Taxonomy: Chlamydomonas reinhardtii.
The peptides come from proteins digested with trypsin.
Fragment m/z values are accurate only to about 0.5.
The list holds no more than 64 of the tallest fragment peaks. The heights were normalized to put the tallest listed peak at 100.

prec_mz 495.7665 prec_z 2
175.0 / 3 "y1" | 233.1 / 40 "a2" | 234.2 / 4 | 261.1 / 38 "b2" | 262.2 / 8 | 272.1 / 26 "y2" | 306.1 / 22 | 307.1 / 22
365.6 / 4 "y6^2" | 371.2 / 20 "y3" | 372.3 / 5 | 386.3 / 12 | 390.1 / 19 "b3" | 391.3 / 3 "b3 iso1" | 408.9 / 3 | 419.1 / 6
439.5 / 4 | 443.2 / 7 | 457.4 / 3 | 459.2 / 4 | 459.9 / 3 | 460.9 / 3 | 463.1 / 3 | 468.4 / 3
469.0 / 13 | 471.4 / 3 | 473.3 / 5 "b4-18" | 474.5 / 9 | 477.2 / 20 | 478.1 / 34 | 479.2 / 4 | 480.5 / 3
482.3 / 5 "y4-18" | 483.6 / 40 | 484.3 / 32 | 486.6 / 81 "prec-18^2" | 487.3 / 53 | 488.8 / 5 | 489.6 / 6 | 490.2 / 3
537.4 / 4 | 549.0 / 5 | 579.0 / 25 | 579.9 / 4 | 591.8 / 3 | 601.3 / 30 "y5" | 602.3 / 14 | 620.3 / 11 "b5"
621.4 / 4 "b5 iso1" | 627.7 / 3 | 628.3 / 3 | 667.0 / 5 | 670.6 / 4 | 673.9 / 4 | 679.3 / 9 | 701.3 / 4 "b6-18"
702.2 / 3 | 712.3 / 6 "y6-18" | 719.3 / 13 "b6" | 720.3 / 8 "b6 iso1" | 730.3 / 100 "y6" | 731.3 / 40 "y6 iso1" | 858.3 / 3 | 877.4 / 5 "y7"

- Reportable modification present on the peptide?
  No, nothing to report.

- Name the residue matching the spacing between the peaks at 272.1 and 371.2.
  Observed difference: 99.1. Matching residue: valine (V). Residue mass: 99.1.

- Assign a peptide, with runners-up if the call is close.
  {"LFETEVPR": "99%"}

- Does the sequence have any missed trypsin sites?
  It has none.